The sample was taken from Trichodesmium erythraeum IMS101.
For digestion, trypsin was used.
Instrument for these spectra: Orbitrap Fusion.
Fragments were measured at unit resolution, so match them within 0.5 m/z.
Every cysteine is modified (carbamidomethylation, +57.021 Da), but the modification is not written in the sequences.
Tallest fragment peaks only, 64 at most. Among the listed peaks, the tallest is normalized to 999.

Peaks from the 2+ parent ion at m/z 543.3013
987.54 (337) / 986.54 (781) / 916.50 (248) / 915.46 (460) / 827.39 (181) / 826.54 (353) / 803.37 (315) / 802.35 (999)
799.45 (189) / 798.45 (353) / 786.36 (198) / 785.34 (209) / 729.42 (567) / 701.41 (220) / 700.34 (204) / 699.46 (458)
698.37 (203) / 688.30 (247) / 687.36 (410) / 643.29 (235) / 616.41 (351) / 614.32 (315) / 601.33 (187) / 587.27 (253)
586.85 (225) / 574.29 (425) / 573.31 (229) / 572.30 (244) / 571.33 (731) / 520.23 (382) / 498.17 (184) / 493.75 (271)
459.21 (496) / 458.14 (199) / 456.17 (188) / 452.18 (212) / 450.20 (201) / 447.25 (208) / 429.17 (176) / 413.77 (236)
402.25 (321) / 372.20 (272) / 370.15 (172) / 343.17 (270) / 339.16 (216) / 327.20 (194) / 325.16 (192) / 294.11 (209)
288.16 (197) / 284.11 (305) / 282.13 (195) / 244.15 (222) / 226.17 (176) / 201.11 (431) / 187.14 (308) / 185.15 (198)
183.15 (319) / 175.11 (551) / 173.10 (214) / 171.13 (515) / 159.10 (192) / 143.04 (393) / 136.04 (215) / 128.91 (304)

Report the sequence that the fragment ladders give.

Precursor record: m/z 543.3013 | charge 2+ | neutral mass 1084.588 Da.

Start at 19.018 (water plus a proton) and follow the y series from the C-terminus:
y1 175.11: +156.09 = R
y2 288.16: +113.05 = L/I
y3 402.25: +114.09 = N
y4 459.21: +56.96 = G
y5 574.29: +115.08 = D
y6 687.36: +113.07 = L/I
y7 802.35: +114.99 = D
y8 915.46: +113.11 = L/I
y9 986.54: +71.08 = A
What is left from the last y ion to MH+: 99.06 = V

b series | from N-terminus | start H+ (1.007):
b2 171.13: +170.12 = a gap that fits A + V, or G + L/I (order open)
b3 284.11: +112.98 = L/I
b? 798.45: +514.34 = a stretch that the mass alone does not identify
Going from the last b ion to the whole peptide (MH+ minus water): 269.13 = a gap that fits L/I + R (order open)

Peptide matched to the spectrum: VAIDLDGNLR, computed mass 1084.588 Da. The steps do not tell L from I, so the letters chosen there are not shown by the ladders.

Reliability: almost certain
Assignments: 175.11 y1, 288.16 y2, 402.25 y3, 459.21 y4, 574.29 y5, 687.36 y6, 802.35 y7, 915.46 y8, 986.54 y9, 493.75 y9^2, 171.13 b2, 284.11 b3, 798.45 b8, 785.34 y7-17, 143.04 a2, 799.45 b8+i, 803.37 y7+i, 916.50 y8+i, 987.54 y9+i